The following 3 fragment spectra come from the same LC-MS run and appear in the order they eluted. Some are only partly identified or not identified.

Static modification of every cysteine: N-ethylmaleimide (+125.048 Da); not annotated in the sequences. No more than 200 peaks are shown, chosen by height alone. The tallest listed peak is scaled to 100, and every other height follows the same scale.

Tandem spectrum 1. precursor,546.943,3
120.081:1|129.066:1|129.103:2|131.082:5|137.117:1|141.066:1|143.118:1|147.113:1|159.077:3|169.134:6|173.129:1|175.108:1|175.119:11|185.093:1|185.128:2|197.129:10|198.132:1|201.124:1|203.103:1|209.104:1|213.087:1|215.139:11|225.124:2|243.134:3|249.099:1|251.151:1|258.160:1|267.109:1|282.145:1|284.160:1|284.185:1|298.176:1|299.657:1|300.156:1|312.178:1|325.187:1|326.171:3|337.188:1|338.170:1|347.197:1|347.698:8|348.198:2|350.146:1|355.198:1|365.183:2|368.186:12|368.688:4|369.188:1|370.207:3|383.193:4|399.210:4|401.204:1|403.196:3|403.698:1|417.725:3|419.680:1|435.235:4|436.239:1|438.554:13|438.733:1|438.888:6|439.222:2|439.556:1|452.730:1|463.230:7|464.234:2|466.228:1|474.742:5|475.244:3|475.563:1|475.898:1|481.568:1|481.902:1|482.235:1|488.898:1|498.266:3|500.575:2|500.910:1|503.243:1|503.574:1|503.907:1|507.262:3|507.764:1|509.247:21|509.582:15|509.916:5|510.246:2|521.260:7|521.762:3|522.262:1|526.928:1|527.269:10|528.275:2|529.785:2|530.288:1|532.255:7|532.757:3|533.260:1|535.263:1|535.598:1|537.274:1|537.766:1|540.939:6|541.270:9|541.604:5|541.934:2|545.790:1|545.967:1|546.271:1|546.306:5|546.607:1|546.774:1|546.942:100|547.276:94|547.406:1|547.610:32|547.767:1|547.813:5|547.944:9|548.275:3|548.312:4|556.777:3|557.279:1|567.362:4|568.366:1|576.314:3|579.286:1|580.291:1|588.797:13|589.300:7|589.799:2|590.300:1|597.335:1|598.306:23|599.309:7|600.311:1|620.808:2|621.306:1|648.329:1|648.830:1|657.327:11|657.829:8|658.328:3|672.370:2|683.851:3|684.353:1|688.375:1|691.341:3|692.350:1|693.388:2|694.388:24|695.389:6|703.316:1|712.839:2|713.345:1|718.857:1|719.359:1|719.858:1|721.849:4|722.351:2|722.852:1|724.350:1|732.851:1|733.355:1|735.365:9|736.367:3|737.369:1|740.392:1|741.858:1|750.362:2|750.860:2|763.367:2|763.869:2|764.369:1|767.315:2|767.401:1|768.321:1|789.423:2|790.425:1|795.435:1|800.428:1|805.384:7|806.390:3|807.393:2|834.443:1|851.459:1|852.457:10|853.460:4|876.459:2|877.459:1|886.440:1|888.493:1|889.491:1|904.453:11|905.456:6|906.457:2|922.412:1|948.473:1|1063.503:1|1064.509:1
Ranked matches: {"[Delta:H(2)C(2)]-LGEHLDNVHAQSHR": "moderate, 70%", "another sequence or form": "very weak, 30%"}
Fragment matches: 175.119 (y1), 312.178 (y2), 399.210 (y3), 527.269 (y4), 598.306 (y5), 299.657 (y5^2), 735.365 (y6), 368.186 (y6^2), 417.725 (y7^2), 948.473 (y8), 474.742 (y8^2), 1063.503 (y9), 532.255 (y9^2), 588.797 (y10^2), 657.327 (y11^2), 438.554 (y11^3), 721.849 (y12^2), 481.568 (y12^3), 750.362 (y13^2), 500.575 (y13^3), 197.129 (b2), 326.171 (b3), 463.230 (b4), 576.314 (b5), 691.341 (b6), 805.384 (b7), 403.196 (b7^2), 904.453 (b8), 452.730 (b8^2), 521.260 (b9^2), 556.777 (b10^2), 620.808 (b11^2), 732.851 (b13^2), 466.228 (y8-17^2), 712.839 (y12-18^2), 886.440 (b8-18), 169.134 (a2), 298.176 (a3), 435.235 (a4), 876.459 (a8), 540.939 (precursor-18^3), 541.270 (precursor-17^3), 546.942 (precursor^3), 209.104 (internal-HA), 249.099 (internal-EH-18), 251.151 (internal-HL), 267.109 (internal-EH), 198.132 (b2 13C), 368.688 (y6^2 13C), 369.188 (y6^2 13C2), 403.698 (b7^2 13C), 436.239 (a4 13C), 438.888 (y11^3 13C), 439.222 (y11^3 13C2), 439.556 (y11^3 13C3), 464.234 (b4 13C), 475.244 (y8^2 13C), 481.902 (y12^3 13C), 482.235 (y12^3 13C2), 500.910 (y13^3 13C), 521.762 (b9^2 13C), 522.262 (b9^2 13C2), 528.275 (y4 13C), 532.757 (y9^2 13C), 533.260 (y9^2 13C2), 541.604 (precursor-17^3 13C), 541.934 (precursor-17^3 13C2), 547.276 (precursor^3 13C), 547.610 (precursor^3 13C2), 547.944 (precursor^3 13C3), 557.279 (b10^2 13C), 589.300 (y10^2 13C), 589.799 (y10^2 13C2), 590.300 (y10^2 13C3), 599.309 (y5 13C), 600.311 (y5 13C2), 621.306 (b11^2 13C), 657.829 (y11^2 13C), 658.328 (y11^2 13C2), 692.350 (b6 13C), 713.345 (y12-18^2 13C), 722.351 (y12^2 13C), 722.852 (y12^2 13C2), 733.355 (b13^2 13C), 736.367 (y6 13C), 737.369 (y6 13C2), 750.860 (y13^2 13C), 806.390 (b7 13C), 807.393 (b7 13C2), 877.459 (a8 13C), 905.456 (b8 13C), 906.457 (b8 13C2), 1064.509 (y9 13C)

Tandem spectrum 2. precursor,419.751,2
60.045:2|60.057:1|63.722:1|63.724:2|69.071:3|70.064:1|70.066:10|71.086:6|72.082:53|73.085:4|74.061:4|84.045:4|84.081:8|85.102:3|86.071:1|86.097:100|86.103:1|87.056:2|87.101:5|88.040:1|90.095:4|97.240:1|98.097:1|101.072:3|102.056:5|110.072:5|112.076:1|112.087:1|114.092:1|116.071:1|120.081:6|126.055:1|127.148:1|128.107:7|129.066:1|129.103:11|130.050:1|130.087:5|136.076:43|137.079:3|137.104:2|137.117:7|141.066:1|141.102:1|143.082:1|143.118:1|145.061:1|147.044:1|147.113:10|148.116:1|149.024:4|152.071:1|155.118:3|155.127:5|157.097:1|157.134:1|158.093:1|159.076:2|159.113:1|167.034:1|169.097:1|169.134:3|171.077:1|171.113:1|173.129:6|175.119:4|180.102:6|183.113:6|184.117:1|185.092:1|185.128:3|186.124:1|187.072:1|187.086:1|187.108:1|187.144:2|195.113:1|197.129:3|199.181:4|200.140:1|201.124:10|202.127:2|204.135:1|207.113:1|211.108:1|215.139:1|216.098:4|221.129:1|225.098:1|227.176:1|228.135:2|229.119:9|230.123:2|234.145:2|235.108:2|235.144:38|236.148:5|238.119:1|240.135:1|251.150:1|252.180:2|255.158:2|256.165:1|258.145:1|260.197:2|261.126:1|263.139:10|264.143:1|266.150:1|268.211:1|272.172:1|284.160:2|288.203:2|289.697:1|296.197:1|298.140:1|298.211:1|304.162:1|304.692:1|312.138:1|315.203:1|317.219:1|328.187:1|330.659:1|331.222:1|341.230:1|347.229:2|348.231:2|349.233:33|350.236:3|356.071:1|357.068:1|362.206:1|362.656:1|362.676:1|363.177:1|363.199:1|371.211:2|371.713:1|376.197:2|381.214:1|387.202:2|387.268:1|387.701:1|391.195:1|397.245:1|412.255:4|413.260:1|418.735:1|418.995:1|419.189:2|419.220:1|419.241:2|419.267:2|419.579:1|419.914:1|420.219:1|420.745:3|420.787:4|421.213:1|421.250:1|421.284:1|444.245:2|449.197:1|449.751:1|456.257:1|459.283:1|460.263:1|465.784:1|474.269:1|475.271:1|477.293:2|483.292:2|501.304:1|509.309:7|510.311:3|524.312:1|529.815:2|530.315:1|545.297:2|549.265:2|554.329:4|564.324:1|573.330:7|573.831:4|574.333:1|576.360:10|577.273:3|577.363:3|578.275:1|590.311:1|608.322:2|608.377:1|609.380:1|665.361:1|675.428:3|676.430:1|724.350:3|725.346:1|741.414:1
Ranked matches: {"YVVQPPK[Label:13C(6)15N(2)]": "strong, 95%"}
Bond coverage: 6 of 6; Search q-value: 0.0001
Fragment matches: 155.127 (y1), 252.180 (y2), 349.233 (y3), 477.293 (y4), 576.360 (y5), 675.428 (y6), 263.139 (b2), 362.206 (b3), 137.117 (y1-18), 331.222 (y3-18), 459.283 (y4-18), 460.263 (y4-17), 235.144 (a2), 70.066 (imm(P)), 72.082 (imm(V)), 84.045 (imm(Q-17)), 101.072 (imm(Q)), 136.076 (imm(Y)), 73.085 (imm(V) 13C), 137.079 (imm(Y) 13C), 236.148 (a2 13C), 264.143 (b2 13C), 350.236 (y3 13C), 577.363 (y5 13C), 676.430 (y6 13C)

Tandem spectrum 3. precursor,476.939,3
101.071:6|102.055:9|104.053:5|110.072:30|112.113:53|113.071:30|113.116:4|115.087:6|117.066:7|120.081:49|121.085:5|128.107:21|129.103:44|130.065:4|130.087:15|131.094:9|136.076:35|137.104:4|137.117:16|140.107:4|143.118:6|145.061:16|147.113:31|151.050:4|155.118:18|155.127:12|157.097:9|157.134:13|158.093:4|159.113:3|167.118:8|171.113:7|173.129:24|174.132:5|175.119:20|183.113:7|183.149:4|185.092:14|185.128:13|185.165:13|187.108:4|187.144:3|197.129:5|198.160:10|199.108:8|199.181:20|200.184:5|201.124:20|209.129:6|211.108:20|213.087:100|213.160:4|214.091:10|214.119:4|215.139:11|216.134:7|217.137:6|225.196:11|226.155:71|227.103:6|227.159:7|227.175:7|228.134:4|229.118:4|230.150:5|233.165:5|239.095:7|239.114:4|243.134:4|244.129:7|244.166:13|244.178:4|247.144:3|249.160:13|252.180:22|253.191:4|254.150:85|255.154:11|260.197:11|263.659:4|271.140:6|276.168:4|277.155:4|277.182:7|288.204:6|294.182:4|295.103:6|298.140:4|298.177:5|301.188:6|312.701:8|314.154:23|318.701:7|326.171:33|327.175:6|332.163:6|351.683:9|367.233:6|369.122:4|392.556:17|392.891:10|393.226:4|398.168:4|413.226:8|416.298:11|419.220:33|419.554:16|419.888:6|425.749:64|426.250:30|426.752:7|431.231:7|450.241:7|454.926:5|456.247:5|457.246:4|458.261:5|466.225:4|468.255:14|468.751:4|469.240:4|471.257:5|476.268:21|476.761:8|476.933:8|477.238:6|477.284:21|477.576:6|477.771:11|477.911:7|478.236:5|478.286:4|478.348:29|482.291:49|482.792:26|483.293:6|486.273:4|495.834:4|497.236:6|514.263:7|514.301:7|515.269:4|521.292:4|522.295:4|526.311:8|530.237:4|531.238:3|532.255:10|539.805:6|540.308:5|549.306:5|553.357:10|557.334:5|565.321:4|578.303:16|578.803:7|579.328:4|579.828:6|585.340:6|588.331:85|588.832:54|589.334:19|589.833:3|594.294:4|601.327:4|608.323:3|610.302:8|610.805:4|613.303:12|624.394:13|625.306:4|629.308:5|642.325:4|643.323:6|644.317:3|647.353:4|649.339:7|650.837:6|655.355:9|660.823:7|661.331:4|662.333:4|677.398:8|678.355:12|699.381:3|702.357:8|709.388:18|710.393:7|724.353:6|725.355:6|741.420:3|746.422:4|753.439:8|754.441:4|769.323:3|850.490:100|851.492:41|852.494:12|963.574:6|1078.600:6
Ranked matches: {"[Delta:H(2)C(2)]-INPDIPEAHKLR": "moderate, 75%", "another sequence or form": "very weak, 25%"}
Fragment matches: 175.119 (y1), 288.204 (y2), 416.298 (y3), 553.357 (y4), 277.182 (y4^2), 624.394 (y5), 312.701 (y5^2), 753.439 (y6), 850.490 (y7), 425.749 (y7^2), 963.574 (y8), 482.291 (y8^2), 1078.600 (y9), 539.805 (y9^2), 588.331 (y10^2), 392.556 (y10^3), 140.107 (b1), 254.150 (b2), 466.225 (b4), 158.093 (y1-17), 579.328 (y10-18^2), 112.113 (a1), 226.155 (a2), 471.257 (precursor-17^3), 476.933 (precursor^3), 298.140 (internal-PEA), 326.171 (internal-PDI), 102.055 (imm(E)), 110.072 (imm(H)), 113.116 (a1 13C), 227.159 (a2 13C), 255.154 (b2 13C), 327.175 (internal-PDI 13C), 392.891 (y10^3 13C), 393.226 (y10^3 13C2), 426.250 (y7^2 13C), 426.752 (y7^2 13C2), 482.792 (y8^2 13C), 483.293 (y8^2 13C2), 540.308 (y9^2 13C), 579.828 (y10-18^2 13C), 588.832 (y10^2 13C), 589.334 (y10^2 13C2), 589.833 (y10^2 13C3), 754.441 (y6 13C), 851.492 (y7 13C), 852.494 (y7 13C2)

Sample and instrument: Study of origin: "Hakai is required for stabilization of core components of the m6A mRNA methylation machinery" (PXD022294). Species of origin: Drosophila melanogaster. Experimental condition: strain: S2R+; material: cells; silac mix: Hakai knockdown (heavy) vs lacZ control knockdown (light), forward. The sample was digested using trypsin. How were the spectra acquired? On Q Exactive Plus, using HCD.